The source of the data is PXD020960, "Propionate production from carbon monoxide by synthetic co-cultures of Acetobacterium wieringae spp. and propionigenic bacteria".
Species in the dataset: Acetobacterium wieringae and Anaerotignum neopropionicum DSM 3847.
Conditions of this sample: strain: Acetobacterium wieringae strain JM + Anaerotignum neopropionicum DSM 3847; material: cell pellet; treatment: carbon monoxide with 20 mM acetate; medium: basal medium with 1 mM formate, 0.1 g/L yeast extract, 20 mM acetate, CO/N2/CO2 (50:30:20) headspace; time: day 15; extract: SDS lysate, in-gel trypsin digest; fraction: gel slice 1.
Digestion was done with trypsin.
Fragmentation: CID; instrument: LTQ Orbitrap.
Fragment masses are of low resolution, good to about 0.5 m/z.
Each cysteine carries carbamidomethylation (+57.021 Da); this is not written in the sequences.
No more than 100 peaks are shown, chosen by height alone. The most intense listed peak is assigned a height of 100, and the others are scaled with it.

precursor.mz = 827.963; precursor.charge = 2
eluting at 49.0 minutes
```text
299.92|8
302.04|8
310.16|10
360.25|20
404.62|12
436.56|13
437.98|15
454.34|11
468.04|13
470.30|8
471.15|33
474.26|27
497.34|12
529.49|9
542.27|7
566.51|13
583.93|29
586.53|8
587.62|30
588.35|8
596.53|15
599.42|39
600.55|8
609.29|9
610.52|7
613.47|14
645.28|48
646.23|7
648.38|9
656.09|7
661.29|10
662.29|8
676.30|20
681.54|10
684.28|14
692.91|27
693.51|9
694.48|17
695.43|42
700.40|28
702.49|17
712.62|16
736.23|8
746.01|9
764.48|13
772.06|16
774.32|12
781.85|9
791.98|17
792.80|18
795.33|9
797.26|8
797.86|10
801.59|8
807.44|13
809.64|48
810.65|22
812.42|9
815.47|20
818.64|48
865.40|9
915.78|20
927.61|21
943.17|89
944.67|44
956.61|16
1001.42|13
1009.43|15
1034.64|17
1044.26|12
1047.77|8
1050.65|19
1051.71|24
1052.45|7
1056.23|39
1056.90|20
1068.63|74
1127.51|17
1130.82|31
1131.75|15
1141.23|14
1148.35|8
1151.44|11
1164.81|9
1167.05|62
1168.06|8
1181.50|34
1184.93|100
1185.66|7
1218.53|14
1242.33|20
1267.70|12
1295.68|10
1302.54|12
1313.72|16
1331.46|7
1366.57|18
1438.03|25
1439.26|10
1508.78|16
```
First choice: TGIAQQLNEIINAAAK
Confidence: near certain, 99%
Not ruled out: none close
Mods: none
Bond coverage: 8 of 15
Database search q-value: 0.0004
Species: Acetobacterium wieringae
Measured neutral mass: 1653.911 Da
Order not fixed by the main ion series: T1-Q5, N8-E9
Fragment annotation: 360.25 (y4) | 474.26 (y5) | 587.62 (y6) | 700.40 (y7) | 943.17 (y9) | 1184.93 (y11) | 471.15 (b5) | 599.42 (b6) | 1068.63 (b10) | 1181.50 (b11) | 1295.68 (b12) | 1508.78 (b15) | 812.42 (y8-NH3) | 454.34 (b5-NH3) | 694.48 (b7-H2O) | 695.43 (b7-NH3) | 818.64 (prec-H2O^2+) | 600.55 (b6 iso1)